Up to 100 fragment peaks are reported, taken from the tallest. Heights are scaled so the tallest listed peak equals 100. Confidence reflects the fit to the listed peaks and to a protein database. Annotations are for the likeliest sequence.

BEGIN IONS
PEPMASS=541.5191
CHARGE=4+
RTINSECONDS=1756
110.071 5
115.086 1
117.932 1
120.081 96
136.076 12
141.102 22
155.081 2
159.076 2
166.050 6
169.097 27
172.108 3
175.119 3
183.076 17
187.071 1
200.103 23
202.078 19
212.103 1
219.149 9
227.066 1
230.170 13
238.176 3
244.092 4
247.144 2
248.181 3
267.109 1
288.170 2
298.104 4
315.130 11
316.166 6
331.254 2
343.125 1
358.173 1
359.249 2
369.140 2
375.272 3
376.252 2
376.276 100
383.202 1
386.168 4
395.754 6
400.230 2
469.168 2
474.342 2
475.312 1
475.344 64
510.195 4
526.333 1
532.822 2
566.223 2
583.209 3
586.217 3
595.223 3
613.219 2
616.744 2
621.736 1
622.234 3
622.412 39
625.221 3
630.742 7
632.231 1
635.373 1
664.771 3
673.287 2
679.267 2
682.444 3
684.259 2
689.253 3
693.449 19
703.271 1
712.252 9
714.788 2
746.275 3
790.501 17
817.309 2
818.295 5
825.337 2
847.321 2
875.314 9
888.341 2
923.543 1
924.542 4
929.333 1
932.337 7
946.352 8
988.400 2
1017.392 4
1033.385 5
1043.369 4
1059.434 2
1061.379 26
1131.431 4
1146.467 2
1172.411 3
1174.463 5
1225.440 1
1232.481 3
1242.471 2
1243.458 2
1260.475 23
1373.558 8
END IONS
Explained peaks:
376.276 y1 +K[TMT6plex]
475.344 y2 +V
238.176 y2 2+
622.412 y3 +F
693.449 y4 +A
790.501 y5 +P
395.754 y5 2+
200.103 b2 +AQ
315.130 b3 +D
386.168 b4 +A
888.341 b8
1017.392 b9 +E
1131.431 b10 +N
566.223 b10 2+
1260.475 b11 +E
630.742 b11 2+
1373.558 b12 +I
359.249 y1-NH3
183.076 b2-NH3
298.104 b3-NH3
369.140 b4-NH3
1242.471 b11-H2O
1243.458 b11-NH3
621.736 b11-H2O 2+
622.234 b11-NH3 2+
172.108 a2
358.173 a4
1232.481 a11
141.102 internal PA-CO
159.076 internal DA-CO
169.097 internal PA
187.071 internal DA
219.149 internal FV-CO
244.092 internal QD
247.144 internal FV
267.109 internal HE
316.166 internal PAF
469.168 internal SDHE
510.195 internal HENE
110.071 imm. H
120.081 imm. F
136.076 imm. Y
230.170 tag ion
Peptide: AQDAYSDHENEIPAFVK[TMT6plex]
Assignment confidence: very high, 99%
Other candidates: none in contention
Elemental formula: C93[13C]4H144N23[15N]O32
Calculated monoisotopic mass: 2162.0483 Da
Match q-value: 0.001
Precursor neutral mass: 2162.047 Da
Stretches of unproven order: A1-Q2, Y5-H8

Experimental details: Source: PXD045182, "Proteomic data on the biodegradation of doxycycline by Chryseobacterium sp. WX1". The sample is from Chryseobacterium sp. P567. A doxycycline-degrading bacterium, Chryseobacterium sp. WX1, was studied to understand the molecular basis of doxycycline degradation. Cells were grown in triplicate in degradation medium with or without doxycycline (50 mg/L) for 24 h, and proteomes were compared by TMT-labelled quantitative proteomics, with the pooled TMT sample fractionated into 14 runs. Sample conditions: strain: WX1; material: cells; time: 24 h; medium: doxycycline degradation medium. For digestion, trypsin was used. MS2 spectra: HCD, acquired on Orbitrap Exploris 480.